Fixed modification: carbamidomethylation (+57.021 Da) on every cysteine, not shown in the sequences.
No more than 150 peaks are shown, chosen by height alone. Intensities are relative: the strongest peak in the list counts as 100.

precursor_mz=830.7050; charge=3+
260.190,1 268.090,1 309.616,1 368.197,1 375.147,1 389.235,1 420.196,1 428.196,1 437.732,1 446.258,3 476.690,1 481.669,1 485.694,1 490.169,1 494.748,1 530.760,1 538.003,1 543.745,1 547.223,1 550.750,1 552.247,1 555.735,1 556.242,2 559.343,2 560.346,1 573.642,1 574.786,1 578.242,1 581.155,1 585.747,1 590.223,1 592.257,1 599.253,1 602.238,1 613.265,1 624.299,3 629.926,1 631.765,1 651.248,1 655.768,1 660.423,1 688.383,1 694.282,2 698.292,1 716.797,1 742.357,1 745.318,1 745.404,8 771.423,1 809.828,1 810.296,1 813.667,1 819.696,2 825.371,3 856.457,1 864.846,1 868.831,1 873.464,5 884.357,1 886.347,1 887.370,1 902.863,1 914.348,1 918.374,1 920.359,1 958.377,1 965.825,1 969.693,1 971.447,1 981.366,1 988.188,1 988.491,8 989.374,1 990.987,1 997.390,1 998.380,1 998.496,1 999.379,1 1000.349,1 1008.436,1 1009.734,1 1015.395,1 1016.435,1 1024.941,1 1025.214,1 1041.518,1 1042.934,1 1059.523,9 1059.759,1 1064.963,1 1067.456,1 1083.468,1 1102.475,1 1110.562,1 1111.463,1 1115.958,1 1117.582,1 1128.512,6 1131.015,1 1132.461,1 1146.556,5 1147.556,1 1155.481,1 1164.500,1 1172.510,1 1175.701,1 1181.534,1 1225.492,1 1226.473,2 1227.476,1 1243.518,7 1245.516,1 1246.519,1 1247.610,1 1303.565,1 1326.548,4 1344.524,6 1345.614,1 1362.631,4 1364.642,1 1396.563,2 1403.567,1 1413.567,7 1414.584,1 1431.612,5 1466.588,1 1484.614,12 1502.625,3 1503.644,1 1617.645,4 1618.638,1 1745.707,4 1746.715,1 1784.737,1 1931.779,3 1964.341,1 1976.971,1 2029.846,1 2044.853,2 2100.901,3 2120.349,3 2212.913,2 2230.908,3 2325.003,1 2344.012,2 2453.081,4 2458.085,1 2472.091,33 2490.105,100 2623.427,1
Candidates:
  QTNGDHSSSTIDTSADQGELGELK, 99%
Formula: C99H160N30O45 | Theoretical neutral mass: 2489.1154 Da | Error: -8.9 ppm | Bonds covered: 17 of 23 | Protein: RNA polymerase II degradation factor 1 (PDIGIT_LOCUS13445, A0A9W4UQK3) | Organism: Periconia digitata | Residues whose order the peaks leave open: N3-S9
Ion assignments: 2490.11 [p], 1484.61 [b15-H2O], 1059.52 [y10], 988.49 [y9], 745.40 [y7], 1413.57 [b14-H2O], 1243.52 [b12], 1146.56 [y11], 873.46 [y8], 1617.65 [b16], 1326.55 [b13-H2O], 1745.71 [b17], 1362.63 [y13], 446.26 [y4], 624.30 [y12 2+], 2230.91 [b22], 1502.63 [b15], 1931.78 [b19], 2044.85 [b20], 2344.01 [b23], 559.34 [y5], 556.24 [b11-NH3 2+], 2212.91 [b22-H2O], 1226.47 [b12-NH3], 1746.72 [b17 M+1], 560.35 [y5 M+1], 1247.61 [y12], 688.38 [y6], 997.39 [b10-H2O], 1131.02 [y22 2+], 1172.51 [b23 2+], 555.74 [b11-H2O 2+], 864.85 [b17-NH3 2+], 389.24 [y3], 1015.40 [b10], 1041.52 [y10-H2O], 1784.74 [b18-H2O], 1042.93 [b21-NH3 2+], 998.38 [b10-NH3], 1115.96 [b22 2+], 1064.96 [y21-H2O 2+], 1345.61 [y13-NH3], 1147.56 [y11 M+1], 810.30 [b8-NH3], 971.45 [y9-NH3], 1618.64 [b16 M+1], 1111.46 [b11-NH3], 1225.49 [b12-H2O], 1227.48 [b12-NH3 M+1], 375.15 [int(DTSA)], 1181.53 [y23 2+], 494.75 [y9 2+], 914.35 [b9]

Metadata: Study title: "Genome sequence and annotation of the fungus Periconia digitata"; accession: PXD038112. The analysed material came from Periconia digitata. Sample details: strain: Y3 (CNCM I-4278); material: mycelium. Cleaved with trypsin. Recorded on timsTOF Pro.